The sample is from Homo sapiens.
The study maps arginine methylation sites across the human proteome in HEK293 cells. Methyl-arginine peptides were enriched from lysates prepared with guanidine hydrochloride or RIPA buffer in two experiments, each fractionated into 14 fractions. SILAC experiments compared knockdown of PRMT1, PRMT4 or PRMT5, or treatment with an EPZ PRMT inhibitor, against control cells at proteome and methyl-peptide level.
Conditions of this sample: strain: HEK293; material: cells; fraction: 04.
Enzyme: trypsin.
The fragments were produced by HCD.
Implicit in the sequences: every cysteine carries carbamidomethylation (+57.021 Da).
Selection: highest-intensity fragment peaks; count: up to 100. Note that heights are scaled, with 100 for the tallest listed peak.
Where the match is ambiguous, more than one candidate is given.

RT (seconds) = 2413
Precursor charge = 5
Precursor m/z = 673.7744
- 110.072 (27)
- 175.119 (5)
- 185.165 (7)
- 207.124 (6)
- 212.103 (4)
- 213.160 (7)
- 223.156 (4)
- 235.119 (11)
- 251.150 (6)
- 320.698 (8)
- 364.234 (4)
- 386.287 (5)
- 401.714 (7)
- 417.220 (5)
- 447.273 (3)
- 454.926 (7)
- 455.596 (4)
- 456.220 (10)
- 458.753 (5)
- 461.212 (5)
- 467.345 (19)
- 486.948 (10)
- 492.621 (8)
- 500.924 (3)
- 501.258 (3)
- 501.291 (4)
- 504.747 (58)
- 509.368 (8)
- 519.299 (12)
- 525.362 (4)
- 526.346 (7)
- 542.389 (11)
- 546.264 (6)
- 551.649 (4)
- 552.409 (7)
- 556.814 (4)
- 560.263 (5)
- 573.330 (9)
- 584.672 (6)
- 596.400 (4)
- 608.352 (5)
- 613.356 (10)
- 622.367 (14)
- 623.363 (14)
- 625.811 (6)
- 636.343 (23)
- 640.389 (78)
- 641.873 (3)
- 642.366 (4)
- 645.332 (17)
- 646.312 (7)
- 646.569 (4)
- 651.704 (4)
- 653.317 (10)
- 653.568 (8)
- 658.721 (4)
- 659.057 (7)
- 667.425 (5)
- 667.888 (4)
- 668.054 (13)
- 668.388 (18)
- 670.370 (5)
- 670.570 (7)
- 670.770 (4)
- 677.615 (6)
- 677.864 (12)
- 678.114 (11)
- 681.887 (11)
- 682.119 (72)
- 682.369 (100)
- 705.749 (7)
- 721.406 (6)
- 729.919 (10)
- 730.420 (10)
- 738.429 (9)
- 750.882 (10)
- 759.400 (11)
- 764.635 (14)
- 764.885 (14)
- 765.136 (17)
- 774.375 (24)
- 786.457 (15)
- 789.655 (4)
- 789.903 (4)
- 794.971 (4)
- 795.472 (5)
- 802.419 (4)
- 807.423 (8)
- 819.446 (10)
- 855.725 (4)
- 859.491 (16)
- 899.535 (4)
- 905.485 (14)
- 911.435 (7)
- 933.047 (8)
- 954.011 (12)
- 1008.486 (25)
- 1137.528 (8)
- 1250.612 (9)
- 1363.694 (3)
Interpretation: LRVRDPREPKPNPPVLHIIEPHEVEQNR
Est. probability: 0.99
Calculated monoisotopic mass: 3363.8276 Da
Share of listed intensity explained: 54%
Backbone bonds with an ion: 18 of 27
From protein: E3 ubiquitin-protein ligase SHPRH (SHPRH, Q149N8)
Organism: Homo sapiens
Neutral mass: 3363.836 Da
Marked peaks:
| m/z | ion |
|---|---|
| 175.119 | y1 |
| 417.220 | y3 |
| 546.264 | y4 |
| 645.332 | y5 |
| 774.375 | y6 |
| 911.435 | y7 |
| 456.220 | y7^2 |
| 1008.486 | y8 |
| 504.747 | y8^2 |
| 1137.528 | y9 |
| 1250.612 | y10 |
| 625.811 | y10^2 |
| 1363.694 | y11 |
| 750.882 | y12^2 |
| 500.924 | y12^3 |
| 807.423 | y13^2 |
| 905.485 | y15^2 |
| 954.011 | y16^2 |
| 636.343 | y16^3 |
| 525.362 | b4 |
| 640.389 | b5 |
| 320.698 | b5^2 |
| 447.273 | b7^2 |
| 729.919 | b12^2 |
| 486.948 | b12^3 |
| 519.299 | b13^3 |
| 551.649 | b14^3 |
| 584.672 | b15^3 |
| 933.047 | b16^2 |
| 622.367 | b16^3 |
| 668.054 | b17^3 |
| 705.749 | b18^3 |
| 786.457 | b20^3 |
| 560.263 | y9-H2O^2 |
| 623.363 | b5-NH3 |
| 721.406 | b12-NH3^2 |
| 670.370 | prec-NH3^5 |
| 185.165 | int. VL-CO |
| 207.124 | int. PH-CO |
| 212.103 | int. PN |
| 213.160 | int. VL |
| 223.156 | int. LH-CO |
| 235.119 | int. PH |
| 251.150 | int. LH |
| 364.234 | int. LHI |
| 608.352 | int. PREPK |
| 110.072 | imm. H |
| 501.258 | y12^3 13C |
| 668.388 | b17^3 13C |
| 670.570 | prec-NH3^5 13C |
| 670.770 | prec-NH3^5 13C2 |
| 730.420 | b12^2 13C |